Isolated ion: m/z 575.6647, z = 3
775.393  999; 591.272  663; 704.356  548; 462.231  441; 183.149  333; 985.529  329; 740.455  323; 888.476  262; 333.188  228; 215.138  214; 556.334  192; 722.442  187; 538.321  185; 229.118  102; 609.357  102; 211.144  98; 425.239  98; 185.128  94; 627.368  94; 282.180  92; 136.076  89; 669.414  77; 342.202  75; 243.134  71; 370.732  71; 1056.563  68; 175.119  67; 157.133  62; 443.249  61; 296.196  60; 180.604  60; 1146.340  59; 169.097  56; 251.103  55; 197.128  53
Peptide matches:
  LTVELIAPIALEEGTR [99%]
Molecular formula: C77H133N19O25
Calculated monoisotopic mass: 1723.9720 Da
Cleavages seen: 12 of 15
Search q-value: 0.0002
Source protein: Elongation factor Tu (tuf, B9L7I8)
Residues: 364-379
Residues whose order the peaks leave open: L1-T2, V3-E4, G14-T15
Assignments: 157.133: IA-CO internal | 169.097: AP internal | 175.119: y1 | 183.149: PI-CO internal | 185.128: IA internal | 197.128: b2-H2O | 211.144: PI internal | 215.138: b2 | 229.118: VE internal | 243.134: EL internal | 282.180: IAP internal | 296.196: b3-H2O | 333.188: y3 | 342.202: VEL internal | 425.239: b4-H2O | 443.249: b4 | 462.231: y4 | 538.321: b5-H2O | 556.334: b5 | 591.272: y5 | 669.414: b6 | 704.356: y6 | 722.442: b7-H2O | 740.455: b7 | 775.393: y7 | 888.476: y8 | 985.529: y9 | 1056.563: y10

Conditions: Origin (species): Nautilia sp. PV-1. The study examines how hydrostatic pressure affects protein expression in a piezophilic, thermophilic, chemolithoautotrophic deep-sea vent bacterium. Cells were grown in a high-pressure continuous culture at high pressure (20 MPa) and low pressure, and in low-pressure batch culture, and compared by label-free spectral-counting proteomics with two biological and two technical replicates. Sample details: strain: PV-1; material: cells; genome: NZ_CP026530. Cleavage enzyme: trypsin. The data come from Q Exactive HF.